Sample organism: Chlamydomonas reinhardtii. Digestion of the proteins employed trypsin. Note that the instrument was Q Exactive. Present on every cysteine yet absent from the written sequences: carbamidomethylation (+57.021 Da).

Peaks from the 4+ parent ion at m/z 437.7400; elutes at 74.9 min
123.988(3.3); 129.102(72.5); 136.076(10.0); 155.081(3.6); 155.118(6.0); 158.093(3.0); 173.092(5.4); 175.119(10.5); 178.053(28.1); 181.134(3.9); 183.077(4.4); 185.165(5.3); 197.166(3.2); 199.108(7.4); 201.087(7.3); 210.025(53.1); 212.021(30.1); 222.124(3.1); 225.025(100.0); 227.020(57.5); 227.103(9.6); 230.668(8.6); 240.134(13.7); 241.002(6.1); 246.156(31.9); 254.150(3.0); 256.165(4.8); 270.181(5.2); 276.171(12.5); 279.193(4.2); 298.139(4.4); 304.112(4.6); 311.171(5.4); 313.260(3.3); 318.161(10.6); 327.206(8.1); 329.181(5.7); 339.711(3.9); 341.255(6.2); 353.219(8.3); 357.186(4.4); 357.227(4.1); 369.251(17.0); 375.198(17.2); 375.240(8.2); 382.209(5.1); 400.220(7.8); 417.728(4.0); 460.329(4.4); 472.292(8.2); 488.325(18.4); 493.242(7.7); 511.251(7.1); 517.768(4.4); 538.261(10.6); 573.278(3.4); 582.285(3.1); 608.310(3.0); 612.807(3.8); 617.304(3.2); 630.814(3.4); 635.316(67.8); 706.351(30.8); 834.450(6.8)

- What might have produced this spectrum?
  FKVLPEAEKAPYEAR
Estimated probability: 99%

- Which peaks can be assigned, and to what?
  y5 635.316, y2 246.156, y6 706.351, b4 488.325, y3 375.198, b2 276.171, y4 538.261, y5++ 318.161, y1 175.119, immonium Y 136.076, b3 375.240, int(AEKA) 400.220, y7 834.450, int(KVL) 341.255, int(AEK) 329.181, int(AEK-H2O) 311.171, a4 460.329, y9++ 517.768, int(PEA) 298.139, y3-H2O 357.186, b3-H2O 357.227, y7++ 417.728, y11++ 630.814, y10-H2O++ 573.278, y5-H2O 617.304, y10++ 582.285, y1-NH3 158.093